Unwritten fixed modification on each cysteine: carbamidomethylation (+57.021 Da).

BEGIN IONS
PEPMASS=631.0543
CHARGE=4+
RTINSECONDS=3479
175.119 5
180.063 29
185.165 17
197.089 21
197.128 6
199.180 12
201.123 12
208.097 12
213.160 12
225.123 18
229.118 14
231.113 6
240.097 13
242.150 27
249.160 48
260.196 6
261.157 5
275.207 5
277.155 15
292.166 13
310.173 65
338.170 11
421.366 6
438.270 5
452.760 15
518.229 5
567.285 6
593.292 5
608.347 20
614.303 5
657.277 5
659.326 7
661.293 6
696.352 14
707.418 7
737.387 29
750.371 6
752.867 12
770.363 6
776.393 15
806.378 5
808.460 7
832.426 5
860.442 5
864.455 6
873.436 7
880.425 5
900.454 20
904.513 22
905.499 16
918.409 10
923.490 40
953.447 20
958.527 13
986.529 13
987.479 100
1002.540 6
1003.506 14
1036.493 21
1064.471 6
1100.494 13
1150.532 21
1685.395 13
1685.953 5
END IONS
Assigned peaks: y(2) = 275.207, y(3) = 438.270, y(5) = 696.352, y(7) = 953.447, y(8) = 1100.494, b(2) = 242.150, y(8)-CH4SO = 1036.493, b(2)-NH3 = 225.123
Leading candidate: LQQFFNHIM(ox)FVM(ox)EQEEYKK
Posterior probability: 90%
Mods: oxidation on M9 and oxidation on M12; Molecular formula: C115H169N27O33S2; Monoisotopic mass: 2520.1818 Da; Precursor error: +2.5 ppm; Explained intensity: 13%; Bond coverage: 6 of 18; Neutral mass: 2520.188 Da

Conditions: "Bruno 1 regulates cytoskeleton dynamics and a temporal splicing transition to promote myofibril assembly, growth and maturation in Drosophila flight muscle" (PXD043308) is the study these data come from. The biological source of the sample is Drosophila melanogaster. The enzyme used for digestion was trypsin. Acquisition: HCD on Q Exactive HF.